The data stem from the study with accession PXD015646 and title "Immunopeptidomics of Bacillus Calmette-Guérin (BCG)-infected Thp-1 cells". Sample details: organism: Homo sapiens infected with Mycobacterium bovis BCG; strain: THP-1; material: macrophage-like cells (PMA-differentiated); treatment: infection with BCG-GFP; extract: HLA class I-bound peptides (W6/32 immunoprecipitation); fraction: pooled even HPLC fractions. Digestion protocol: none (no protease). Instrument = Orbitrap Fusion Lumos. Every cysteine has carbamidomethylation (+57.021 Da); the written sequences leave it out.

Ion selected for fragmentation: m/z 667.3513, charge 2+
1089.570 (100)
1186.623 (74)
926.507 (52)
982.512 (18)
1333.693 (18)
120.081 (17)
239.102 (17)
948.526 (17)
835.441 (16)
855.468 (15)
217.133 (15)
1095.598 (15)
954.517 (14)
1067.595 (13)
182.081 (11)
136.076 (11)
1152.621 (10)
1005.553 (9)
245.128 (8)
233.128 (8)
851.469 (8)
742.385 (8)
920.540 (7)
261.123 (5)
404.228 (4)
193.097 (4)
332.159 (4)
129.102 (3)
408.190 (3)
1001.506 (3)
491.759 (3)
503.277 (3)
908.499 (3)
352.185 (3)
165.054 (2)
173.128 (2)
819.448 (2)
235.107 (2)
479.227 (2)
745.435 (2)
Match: FPYALRAYLGY - confident
Chemical formula: C67H92N14O15
Monoisotopic mass: 1332.6867 Da
Explained intensity: 85%
Bond coverage: 9 of 10
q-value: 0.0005
Order not fixed by the main ion series: R6-A7
Peak annotations: 120.081 Imm-F, 136.076 Imm-Y, 182.081 y1, 217.133 a2, 233.128 int PY-28, 235.107 int YA, 239.102 y2, 245.128 b2, 261.123 int PY, 332.159 int PYA, 352.185 y3, 408.190 b3, 479.227 b4, 491.759 b8^2, 742.385 y6, 819.448 b7, 855.468 y7, 926.507 y8, 954.517 a8, 982.512 b8, 1067.595 a9, 1089.570 y9, 1095.598 b9, 1152.621 b10, 1186.623 y10, 1333.693 precursor